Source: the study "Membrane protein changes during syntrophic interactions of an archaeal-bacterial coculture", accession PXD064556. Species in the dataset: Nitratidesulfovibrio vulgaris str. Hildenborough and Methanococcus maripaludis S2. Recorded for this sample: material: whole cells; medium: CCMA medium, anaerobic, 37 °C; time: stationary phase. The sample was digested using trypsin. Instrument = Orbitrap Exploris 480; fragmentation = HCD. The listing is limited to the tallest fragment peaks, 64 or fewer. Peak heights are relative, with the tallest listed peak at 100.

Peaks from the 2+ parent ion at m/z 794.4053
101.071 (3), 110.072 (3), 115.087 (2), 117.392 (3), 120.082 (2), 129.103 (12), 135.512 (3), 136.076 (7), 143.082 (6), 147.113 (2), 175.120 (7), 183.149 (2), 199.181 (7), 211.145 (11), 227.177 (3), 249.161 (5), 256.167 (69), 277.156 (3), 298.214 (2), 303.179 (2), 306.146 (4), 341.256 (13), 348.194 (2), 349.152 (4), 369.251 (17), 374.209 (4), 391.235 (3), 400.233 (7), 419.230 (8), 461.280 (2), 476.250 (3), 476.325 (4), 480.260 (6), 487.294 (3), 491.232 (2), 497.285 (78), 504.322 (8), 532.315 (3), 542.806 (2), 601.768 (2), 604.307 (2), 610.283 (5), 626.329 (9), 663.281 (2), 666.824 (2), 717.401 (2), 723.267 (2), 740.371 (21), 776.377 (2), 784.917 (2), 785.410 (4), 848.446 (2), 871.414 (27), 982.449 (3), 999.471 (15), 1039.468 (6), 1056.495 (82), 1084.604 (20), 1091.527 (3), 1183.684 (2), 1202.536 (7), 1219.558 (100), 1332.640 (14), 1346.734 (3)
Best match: AALIYGQMNEPPGAR, almost certain
PTMs: none | Bonds covered: 12 of 14 | Species: Nitratidesulfovibrio vulgaris | Precursor neutral mass: 1586.796 Da
Matched peaks:
101.071 3 immonium Q
110.072 3 none
115.087 2 a2
117.392 3 none
120.082 2 none
129.103 12 none
135.512 3 none
136.076 7 immonium Y
143.082 6 b2
147.113 2 none
175.120 7 y1
183.149 2 none
199.181 7 int(LI-CO)
211.145 11 none
227.177 3 int(LI)
249.161 5 int(IY-CO)
256.167 69 b3
277.156 3 int(IY)
298.214 2 int(ALI)
303.179 2 y3
306.146 4 none
341.256 13 a4
348.194 2 none
349.152 4 int(YGQ)
369.251 17 b4
374.209 4 none
391.235 3 none
400.233 7 y4
419.230 8 none
461.280 2 int(ALIY)
476.250 3 none
476.325 4 none
480.260 6 y5-NH3
487.294 3 none
491.232 2 y9-H2O++
497.285 78 y5
504.322 8 a5
532.315 3 b5
542.806 2 none
601.768 2 y11-NH3++
604.307 2 none
610.283 5 y11++
626.329 9 y6
663.281 2 none
666.824 2 y12++
717.401 2 b7
723.267 2 none
740.371 21 y7
776.377 2 none
784.917 2 none
785.410 4 none
848.446 2 none
871.414 27 y8
982.449 3 y9-NH3
999.471 15 y9
1039.468 6 y10-NH3
1056.495 82 y10
1084.604 20 none
1091.527 3 b10
1183.684 2 none
1202.536 7 y11-NH3
1219.558 100 y11
1332.640 14 y12
1346.734 3 none